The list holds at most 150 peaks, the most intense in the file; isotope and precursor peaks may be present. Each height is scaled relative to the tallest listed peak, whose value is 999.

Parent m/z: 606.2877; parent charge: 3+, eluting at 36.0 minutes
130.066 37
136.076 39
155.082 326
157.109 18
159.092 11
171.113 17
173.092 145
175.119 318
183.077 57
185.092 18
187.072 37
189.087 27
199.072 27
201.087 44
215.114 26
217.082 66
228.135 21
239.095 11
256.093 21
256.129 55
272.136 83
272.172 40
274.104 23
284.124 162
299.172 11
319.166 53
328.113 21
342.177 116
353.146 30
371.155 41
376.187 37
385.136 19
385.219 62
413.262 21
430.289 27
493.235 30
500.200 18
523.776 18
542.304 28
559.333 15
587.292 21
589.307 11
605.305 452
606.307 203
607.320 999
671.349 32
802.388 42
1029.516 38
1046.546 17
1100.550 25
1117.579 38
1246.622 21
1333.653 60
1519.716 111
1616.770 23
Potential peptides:
1. EAPGESEAGGLMEEVRR	99%
Calculated monoisotopic mass: 1815.8421 Da; Precursor mass error: -0.5 ppm; Protein match: Dickkopf-related protein 3 (DKK3, F6WE78); Protein's organism: Equus caballus; Observed mass: 1815.841 Da; Order not fixed by the main ion series: E1-A2, G4-E5, G9-E13, V15-R16
Identified fragments:
int. PG	155.08
y1-H2O	157.11
int. GL	171.11
a2	173.09
y1	175.12
b2-H2O	183.08
int. GE	187.07
int. ES-CO	189.09
int. ES-H2O	199.07
b2	201.09
int. ES	217.08
int. GGL	228.14
int. GES-H2O	256.09
int. GES	274.10
int. PGE	284.12
int. AGGL	299.17
int. PGES	371.16
int. EVR	385.22
y3-NH3	413.26
y3	430.29
int. PGESE	500.20
y9²⁺	523.78
y4-NH3	542.30
y4	559.33
y5-NH3	671.35
y6-NH3	802.39
y9-NH3	1029.52
y9	1046.55
y10-NH3	1100.55
y10	1117.58
y11	1246.62
y12	1333.65
y14	1519.72
y15	1616.77

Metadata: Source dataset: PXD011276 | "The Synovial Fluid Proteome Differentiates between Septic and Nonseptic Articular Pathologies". Source species: Equus caballus. Recorded for this sample: material: synovial fluid; health: osteoarthritis; extract: ProteoMiner low-abundance protein enrichment, on-bead tryptic digest. Proteolytic enzyme: trypsin. Spectra were acquired on Q Exactive.